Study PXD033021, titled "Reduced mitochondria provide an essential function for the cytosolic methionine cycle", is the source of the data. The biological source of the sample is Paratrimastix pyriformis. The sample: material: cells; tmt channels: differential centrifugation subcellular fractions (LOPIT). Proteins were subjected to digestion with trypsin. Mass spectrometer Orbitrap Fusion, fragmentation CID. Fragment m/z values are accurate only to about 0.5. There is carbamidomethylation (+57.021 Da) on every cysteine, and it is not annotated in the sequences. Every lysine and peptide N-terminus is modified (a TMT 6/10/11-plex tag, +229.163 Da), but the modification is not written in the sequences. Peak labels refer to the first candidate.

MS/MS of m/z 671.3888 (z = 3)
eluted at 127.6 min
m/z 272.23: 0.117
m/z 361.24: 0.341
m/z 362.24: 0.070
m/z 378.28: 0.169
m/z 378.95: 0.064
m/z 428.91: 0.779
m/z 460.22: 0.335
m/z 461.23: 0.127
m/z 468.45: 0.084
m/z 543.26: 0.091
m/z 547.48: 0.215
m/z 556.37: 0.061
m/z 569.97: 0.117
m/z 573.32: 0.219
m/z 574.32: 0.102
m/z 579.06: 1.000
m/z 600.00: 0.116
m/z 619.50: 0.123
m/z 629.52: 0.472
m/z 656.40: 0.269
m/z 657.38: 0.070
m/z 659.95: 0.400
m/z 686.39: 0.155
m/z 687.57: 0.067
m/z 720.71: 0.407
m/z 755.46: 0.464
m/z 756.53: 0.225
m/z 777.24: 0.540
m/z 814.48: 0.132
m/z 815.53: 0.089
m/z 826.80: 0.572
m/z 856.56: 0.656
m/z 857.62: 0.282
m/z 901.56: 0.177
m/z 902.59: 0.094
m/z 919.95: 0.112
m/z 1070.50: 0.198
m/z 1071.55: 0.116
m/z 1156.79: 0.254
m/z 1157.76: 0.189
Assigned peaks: y2 +WR 361.24, y3 +V 460.22, y4 +L 573.32, y5 +L 686.39, y7 +GA 814.48, y8 +S 901.56, y11 +PSA 1156.79, y11^2 579.06, y12^2 +T 629.52, b4 543.26, b4^2 272.23, b5 +L 656.40, b6 +V 755.46, b6^2 378.28, b7^2 +T 428.91, b11^2 600.00, b14^2 +GAL 720.71, b15^2 +L 777.24, b16^2 +V 826.80, b17^2 +W 919.95, y11-H2O^2 569.97, b10-H2O^2 547.48, b12-H2O^2 619.50, b7 or y17^2 856.56, y2 isotope 362.24, y3 isotope 461.23, y4 isotope 574.32, b5 isotope 657.38, y5 isotope 687.57, b6 isotope 756.53, y7 isotope 815.53, y8 isotope 902.59, y11 isotope 1157.76
Leading candidate: AGGQLVTPSASGALLVWR (secure)
Elemental formula: C88[13C]4H151N24[15N]O25
Mass error: +1.4 ppm
Share of listed intensity explained: 88%
Backbone bonds with an ion: 11 of 17
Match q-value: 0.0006
Source protein: Microtubule-associated protein (PAPYR_3485, A0ABQ8USV7)
Position in protein: 378-395
Taxon: Paratrimastix pyriformis
Precursor neutral mass: 2011.145 Da
Termini: one end was not made by the enzyme